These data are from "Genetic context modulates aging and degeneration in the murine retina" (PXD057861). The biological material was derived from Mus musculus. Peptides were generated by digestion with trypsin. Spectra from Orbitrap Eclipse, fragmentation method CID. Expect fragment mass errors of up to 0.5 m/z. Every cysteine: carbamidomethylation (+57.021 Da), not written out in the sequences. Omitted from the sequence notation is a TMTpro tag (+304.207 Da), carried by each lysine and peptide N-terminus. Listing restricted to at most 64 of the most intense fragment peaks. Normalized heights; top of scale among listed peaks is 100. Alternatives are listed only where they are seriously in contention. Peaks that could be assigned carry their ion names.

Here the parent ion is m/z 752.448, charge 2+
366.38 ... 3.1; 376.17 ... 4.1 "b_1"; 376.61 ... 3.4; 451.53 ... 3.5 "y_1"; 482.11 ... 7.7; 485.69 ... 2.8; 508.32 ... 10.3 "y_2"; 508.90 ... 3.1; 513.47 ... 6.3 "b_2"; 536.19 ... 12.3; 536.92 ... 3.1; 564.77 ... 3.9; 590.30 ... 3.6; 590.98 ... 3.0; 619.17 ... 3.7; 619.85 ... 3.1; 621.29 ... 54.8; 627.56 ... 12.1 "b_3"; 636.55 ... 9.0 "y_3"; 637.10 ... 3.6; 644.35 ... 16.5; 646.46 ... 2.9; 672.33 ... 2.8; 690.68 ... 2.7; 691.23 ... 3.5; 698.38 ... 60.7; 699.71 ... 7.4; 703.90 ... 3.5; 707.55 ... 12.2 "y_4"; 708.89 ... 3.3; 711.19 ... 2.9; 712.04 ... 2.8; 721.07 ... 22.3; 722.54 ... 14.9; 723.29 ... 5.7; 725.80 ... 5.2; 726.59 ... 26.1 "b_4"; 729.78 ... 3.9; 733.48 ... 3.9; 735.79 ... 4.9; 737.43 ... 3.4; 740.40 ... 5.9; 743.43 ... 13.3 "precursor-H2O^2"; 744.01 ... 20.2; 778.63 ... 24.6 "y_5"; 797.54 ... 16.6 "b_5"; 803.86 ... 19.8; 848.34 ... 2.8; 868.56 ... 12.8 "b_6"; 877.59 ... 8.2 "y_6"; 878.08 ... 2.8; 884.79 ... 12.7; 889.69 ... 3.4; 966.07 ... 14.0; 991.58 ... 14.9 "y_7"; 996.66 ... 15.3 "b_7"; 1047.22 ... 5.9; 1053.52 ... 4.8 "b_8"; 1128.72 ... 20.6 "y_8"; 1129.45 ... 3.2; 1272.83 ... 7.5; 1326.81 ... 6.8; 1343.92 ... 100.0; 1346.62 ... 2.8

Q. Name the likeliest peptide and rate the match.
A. AHNVAAQGK (99%)

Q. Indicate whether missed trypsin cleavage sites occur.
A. No missed cleavages.

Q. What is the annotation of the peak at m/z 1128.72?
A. m/z: 1128.72 | Ion: y_8 | Description: the last 8 residues (HNVAAQGK), charge 1+

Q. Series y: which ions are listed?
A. y1, y2, y3, y4, y5, y6, y7 and y8.